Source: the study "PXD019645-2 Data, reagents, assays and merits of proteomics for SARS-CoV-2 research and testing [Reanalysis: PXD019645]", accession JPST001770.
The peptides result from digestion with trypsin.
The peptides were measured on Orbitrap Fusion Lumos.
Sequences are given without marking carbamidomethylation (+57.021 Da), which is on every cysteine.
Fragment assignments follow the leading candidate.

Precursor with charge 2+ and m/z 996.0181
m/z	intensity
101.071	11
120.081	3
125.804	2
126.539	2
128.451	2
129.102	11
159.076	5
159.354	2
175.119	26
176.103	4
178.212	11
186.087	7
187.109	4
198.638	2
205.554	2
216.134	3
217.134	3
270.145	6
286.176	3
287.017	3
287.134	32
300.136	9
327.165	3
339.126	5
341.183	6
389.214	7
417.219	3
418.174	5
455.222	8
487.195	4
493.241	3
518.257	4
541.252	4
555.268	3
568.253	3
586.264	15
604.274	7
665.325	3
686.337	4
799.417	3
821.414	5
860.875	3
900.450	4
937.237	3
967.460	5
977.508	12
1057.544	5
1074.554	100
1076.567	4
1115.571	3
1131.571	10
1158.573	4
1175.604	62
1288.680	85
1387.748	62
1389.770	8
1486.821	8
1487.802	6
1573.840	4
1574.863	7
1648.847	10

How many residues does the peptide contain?
Residues: 19.

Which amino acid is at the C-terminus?
Arginine (R)

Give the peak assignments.
175.119 y(1), 389.214 y(3), 518.257 y(4), 665.325 y(5), 821.414 y(7), 977.508 y(9), 1074.554 y(10), 1175.604 y(11), 1288.680 y(12), 1387.748 y(13), 1486.821 y(14), 1573.840 y(15), 159.076 b(2), 287.134 b(3), 418.174 b(4), 604.274 b(6), 1158.573 y(11)-NH3, 487.195 b(5)-H2O, 586.264 b(6)-H2O, 900.450 b(9)-NH3, 186.087 int(GQ), 187.109 int(SV), 286.176 int(SVV), 101.071 immonium Q, 120.081 immonium F

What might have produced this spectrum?
TGQMSVVITPGVGVFEVDR
Conf.: almost certain

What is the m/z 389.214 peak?
At m/z 389.214 the ion is y(3), which denotes the last 3 residues (VDR), charge 1+.

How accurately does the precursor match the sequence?
That is an error of +1.1 ppm, since the calculated m/z is 996.0170.

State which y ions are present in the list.
y1, y3, y4, y5, y7, y9, y10, y11, y12, y13, y14 and y15.